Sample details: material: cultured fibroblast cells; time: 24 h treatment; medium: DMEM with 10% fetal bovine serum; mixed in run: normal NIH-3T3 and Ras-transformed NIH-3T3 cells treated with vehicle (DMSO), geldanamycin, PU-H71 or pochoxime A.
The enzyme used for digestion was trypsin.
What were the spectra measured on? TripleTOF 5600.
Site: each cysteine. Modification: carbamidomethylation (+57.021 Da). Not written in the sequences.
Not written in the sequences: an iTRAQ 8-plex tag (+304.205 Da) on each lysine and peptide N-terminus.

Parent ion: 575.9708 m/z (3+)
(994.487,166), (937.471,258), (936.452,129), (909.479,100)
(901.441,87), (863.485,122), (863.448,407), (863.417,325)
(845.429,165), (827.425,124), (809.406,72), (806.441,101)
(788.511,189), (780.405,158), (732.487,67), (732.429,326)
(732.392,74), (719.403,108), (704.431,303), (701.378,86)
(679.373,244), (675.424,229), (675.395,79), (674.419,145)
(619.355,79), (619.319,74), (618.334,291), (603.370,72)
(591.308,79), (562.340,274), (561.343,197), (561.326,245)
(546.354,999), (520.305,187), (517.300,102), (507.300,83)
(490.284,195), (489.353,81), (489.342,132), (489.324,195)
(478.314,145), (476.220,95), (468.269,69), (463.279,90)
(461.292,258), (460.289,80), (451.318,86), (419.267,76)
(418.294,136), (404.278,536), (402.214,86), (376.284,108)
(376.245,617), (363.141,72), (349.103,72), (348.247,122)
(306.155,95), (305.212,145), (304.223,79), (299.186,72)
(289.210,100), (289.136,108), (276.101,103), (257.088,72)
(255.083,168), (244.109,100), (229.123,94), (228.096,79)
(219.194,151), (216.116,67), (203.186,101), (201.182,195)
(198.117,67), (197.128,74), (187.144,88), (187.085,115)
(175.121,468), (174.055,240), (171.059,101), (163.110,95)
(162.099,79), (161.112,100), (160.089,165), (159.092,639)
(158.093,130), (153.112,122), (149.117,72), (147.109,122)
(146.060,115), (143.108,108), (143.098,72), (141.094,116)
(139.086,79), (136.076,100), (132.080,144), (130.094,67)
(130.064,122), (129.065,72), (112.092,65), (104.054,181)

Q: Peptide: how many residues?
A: 14 residues long.

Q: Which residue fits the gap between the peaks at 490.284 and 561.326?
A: Between the peaks lies a gap of 71.042, matching alanine (A), for which the residue mass is 71.037.

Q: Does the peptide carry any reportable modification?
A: No, none to report.

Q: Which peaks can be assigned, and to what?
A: y1 (175.121) | y2 (306.155) | y4 (490.284) | y5 (561.326) | y6 (618.334) | y7 (719.403) | y9 (863.448) | y10 (994.487) | b1 (376.245) | b2 (489.342) | b3 (546.354) | b4 (732.429) | b5 (863.485) | y1-NH3 (158.093) | y2-NH3 (289.136) | y3-NH3 (402.214) | y7-H2O (701.378) | y9-H2O (845.429) | internal-MGS (276.101) | immonium M (104.054) | immonium W (159.092) | tag ion (305.212)

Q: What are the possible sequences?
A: ALGWMGSTGAALMR
Confidence in the match: 99%

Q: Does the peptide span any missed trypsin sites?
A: No, none.

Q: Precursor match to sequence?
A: The mass error is -6.0 ppm, as the calculated m/z is 575.9742.

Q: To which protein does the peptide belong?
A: Cytoplasmic 60S subunit biogenesis factor ZNF622 (Znf622, Q91VY9), residues 427 to 440; number of other genes with the same peptide: 1.

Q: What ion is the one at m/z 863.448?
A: m/z 863.448 corresponds to y9, i.e. the last 9 residues (GSTGAALMR), charge 1+.